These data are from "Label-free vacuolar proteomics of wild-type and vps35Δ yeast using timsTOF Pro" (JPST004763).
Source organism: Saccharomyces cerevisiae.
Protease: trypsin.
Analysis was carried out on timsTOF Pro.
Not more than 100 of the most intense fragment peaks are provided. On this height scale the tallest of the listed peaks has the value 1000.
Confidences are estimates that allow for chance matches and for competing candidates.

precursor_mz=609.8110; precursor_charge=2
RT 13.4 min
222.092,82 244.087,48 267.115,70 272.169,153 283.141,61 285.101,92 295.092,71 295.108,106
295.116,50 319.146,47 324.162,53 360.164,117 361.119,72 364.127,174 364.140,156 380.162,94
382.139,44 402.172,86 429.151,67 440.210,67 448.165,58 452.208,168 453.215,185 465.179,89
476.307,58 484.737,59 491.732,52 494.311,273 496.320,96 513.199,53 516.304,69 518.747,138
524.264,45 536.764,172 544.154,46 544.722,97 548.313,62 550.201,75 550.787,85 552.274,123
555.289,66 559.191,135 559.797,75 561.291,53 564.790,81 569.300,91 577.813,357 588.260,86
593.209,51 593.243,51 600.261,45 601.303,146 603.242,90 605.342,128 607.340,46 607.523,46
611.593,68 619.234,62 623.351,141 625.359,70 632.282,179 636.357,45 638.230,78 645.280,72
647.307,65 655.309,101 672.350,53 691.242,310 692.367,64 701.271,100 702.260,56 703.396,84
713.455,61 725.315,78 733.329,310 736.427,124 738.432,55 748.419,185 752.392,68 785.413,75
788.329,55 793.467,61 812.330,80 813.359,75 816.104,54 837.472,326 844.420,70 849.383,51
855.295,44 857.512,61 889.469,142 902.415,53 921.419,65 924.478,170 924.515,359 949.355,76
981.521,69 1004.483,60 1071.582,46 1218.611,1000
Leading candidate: M[Oxidation]FSTLEPLHK
Assignment confidence: 99%
Other possibilities: none in contention
Formula: C55H87N13O16S
Monoisotopic mass: 1217.6114 Da
Mass error: -3.3 ppm
Bond coverage: 7 of 9
Order not fixed by the main ion series: P7-H9
Peak assignments:
494.311  y(4)
623.351  y(5)
736.427  y(6)
837.472  y(7)
924.515  y(8)
1071.582  y(9)
295.108  b(2)
382.139  b(3)
725.315  b(6)
536.764  b(9)^2
605.342  y(5)-18
364.127  b(3)-18
465.179  b(4)-18
267.115  a(2)
577.813  prec-64^2
601.303  prec-17^2
1218.611  prec